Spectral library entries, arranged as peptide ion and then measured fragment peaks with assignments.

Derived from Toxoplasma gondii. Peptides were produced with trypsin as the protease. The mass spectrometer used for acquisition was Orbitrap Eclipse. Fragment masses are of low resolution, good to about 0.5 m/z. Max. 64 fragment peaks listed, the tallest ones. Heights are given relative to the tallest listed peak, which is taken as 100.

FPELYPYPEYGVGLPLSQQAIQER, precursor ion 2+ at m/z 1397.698
1887.20|17
1886.13|39 (y17 isotope)
1885.17|41 (y17)
1659.92|14 (y15 isotope)
1658.91|13 (y15)
1496.99|25 (y14 isotope)
1495.98|37 (y14)
1439.03|13 (y13)
1340.85|34 (y12 isotope)
1339.83|50 (y12)
1282.91|16 (y11)
1275.27|13
1238.81|13
1182.15|14
1174.47|14
1171.70|20
1170.74|58 (y10 isotope)
1169.74|100 (y10)
1155.75|15
1154.83|34 (y20^2)
1131.68|13
1110.26|14
1073.82|29
1057.87|14
1004.70|14
976.60|14
959.68|18 (y8)
943.76|29
942.89|28
925.42|13
911.57|19
910.60|13 (b7)
882.59|13 (a7)
872.46|13 (y7)
716.47|15
651.36|13 (b5 isotope)
650.38|40 (b5)
623.36|26
622.40|71 (a5)
605.34|17
546.36|15
545.32|16 (y4)
503.24|34
492.27|14
487.30|52 (b4)
475.30|24
469.22|16 (b4-H2O)
460.24|13
459.30|32 (a4)
432.27|17 (y3)
390.24|16
375.27|16 (b3 isotope)
374.21|47 (b3)
366.25|15
340.22|56
261.14|20
245.17|17 (b2)
233.15|16
227.13|49 (b2-H2O)
217.07|16 (a2)
204.15|24
175.07|20 (y1)
168.10|20
138.05|43
Confidence: highly likely